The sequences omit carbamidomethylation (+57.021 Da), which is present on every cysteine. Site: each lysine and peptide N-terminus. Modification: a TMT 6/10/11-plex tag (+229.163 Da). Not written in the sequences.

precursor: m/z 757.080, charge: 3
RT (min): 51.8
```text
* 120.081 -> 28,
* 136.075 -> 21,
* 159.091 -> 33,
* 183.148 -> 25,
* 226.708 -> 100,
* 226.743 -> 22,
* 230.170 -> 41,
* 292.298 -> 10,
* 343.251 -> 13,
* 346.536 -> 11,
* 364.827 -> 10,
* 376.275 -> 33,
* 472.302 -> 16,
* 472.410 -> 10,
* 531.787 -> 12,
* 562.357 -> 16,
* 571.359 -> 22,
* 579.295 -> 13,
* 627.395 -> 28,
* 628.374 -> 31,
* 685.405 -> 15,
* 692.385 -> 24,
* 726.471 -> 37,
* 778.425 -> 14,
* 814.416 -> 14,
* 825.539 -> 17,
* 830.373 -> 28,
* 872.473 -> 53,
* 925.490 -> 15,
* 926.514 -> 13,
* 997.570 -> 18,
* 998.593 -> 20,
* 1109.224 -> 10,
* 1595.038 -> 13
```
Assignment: IVANVVGDVTM[+15.9949]FSEWK
Confidence: 99%
Chemical formula: C98[13C]8H167N21[15N]2O29S | Intensity explained: 37% | Bond coverage: 9 of 15 | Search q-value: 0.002 | Precursor neutral mass: 2268.218 Da
Matched peaks: F immonium 120.081 | W immonium 159.091 | intact tag 230.170 | b1 343.251 | y1 376.275 | y2 562.357 | b4 627.395 | b5 726.471 | y4 778.425 | b6 825.539 | y5 925.490 | b8 997.570

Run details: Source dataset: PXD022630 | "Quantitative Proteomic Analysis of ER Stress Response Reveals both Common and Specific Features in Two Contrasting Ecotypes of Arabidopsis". Sample species: Arabidopsis thaliana. Recorded for this sample: material: whole seedlings. The enzyme used for digestion was trypsin. Instrument = Q Exactive; fragmentation = HCD.